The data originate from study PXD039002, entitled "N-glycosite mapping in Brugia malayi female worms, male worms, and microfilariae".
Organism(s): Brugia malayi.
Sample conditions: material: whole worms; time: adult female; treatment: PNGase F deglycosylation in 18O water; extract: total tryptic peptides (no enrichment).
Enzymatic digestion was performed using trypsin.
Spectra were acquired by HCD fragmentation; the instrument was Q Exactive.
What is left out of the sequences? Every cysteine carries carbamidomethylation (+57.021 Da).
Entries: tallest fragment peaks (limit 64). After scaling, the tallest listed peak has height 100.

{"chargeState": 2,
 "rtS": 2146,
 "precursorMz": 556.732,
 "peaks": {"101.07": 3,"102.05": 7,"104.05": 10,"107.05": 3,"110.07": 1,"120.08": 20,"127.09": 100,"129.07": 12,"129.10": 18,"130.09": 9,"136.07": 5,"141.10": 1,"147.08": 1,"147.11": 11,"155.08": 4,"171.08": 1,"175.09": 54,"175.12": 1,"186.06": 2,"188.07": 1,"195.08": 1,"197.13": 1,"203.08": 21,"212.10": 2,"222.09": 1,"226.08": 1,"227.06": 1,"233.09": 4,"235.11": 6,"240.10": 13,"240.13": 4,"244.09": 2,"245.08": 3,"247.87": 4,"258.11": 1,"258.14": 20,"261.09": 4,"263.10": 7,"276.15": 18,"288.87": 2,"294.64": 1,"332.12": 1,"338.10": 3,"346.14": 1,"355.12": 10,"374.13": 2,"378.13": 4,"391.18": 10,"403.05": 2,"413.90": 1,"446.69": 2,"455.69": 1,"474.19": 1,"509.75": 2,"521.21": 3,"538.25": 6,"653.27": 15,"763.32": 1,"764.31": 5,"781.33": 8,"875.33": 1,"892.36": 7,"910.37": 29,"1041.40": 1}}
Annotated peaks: 147.11 (y1 +K) | 276.15 (y2 +E) | 391.18 (y3 +D) | 538.25 (y4 +F) | 653.27 (y5 +D) | 781.33 (y6 +Q) | 910.37 (y7 +E) | 455.69 (y7(2+)) | 521.21 (y8(2+) +M) | 203.08 (b2 +AM) | 332.12 (b3 +E) | 129.10 (y1-H2O) | 130.09 (y1-NH3) | 258.14 (y2-H2O) | 763.32 (y6-H2O) | 764.31 (y6-NH3) | 892.36 (y7-H2O) | 446.69 (y7-H2O(2+)) | 175.09 (a2) | 227.06 (internal DE-H2O) | 233.09 (internal ME-CO) | 235.11 (internal DF-CO) | 240.10 (internal EQ-H2O) | 244.09 (internal QD) | 245.08 (internal DE) | 258.11 (internal EQ) | 261.09 (internal ME) | 263.10 (internal DF) | 378.13 (internal DFD) | 101.07 (imm. Q) | 102.05 (imm. E) | 104.05 (imm. M) | 120.08 (imm. F)
Peptide call: AMEQDFDEK (confidence 0.99)
Mods: none
Termini: one end was not made by the enzyme